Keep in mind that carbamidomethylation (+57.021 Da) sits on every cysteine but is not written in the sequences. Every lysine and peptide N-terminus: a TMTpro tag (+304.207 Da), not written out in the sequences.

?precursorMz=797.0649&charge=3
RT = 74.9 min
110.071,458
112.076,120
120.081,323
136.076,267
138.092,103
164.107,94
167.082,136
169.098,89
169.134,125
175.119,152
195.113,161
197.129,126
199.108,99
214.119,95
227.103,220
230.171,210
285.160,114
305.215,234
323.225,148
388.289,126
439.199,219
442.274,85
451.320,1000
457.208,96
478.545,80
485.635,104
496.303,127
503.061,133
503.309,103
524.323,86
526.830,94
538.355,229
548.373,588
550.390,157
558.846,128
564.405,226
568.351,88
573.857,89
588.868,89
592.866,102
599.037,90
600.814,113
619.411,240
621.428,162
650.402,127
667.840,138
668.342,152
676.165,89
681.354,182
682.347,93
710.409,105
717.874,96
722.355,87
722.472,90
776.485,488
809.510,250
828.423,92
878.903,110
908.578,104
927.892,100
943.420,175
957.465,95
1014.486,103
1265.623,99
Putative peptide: NFDFEGS(+79.97)LS(+79.97)PVIAPK [0.99]
Modified residues: phosphorylation on S7 and phosphorylation on S9
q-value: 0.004
From protein: Anaphase-promoting complex subunit 1 (ANAPC1, Q9H1A4)
Order not shown by the fragments: N1-D3, S7-I12
Interpreted peaks: 120.081 imm F | 305.215 intact tag | 451.320 y1+ | 548.373 y2+ | 619.411 y3+ | 681.354 b3+ | 828.423 b4+ | 957.465 b5+ | 1014.486 b6+

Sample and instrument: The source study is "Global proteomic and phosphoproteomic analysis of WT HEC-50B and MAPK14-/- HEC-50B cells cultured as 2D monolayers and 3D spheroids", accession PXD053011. organism=Homo sapiens. The proteins had been digested by trypsin. Mass spectrometer Orbitrap Exploris 480, fragmentation HCD.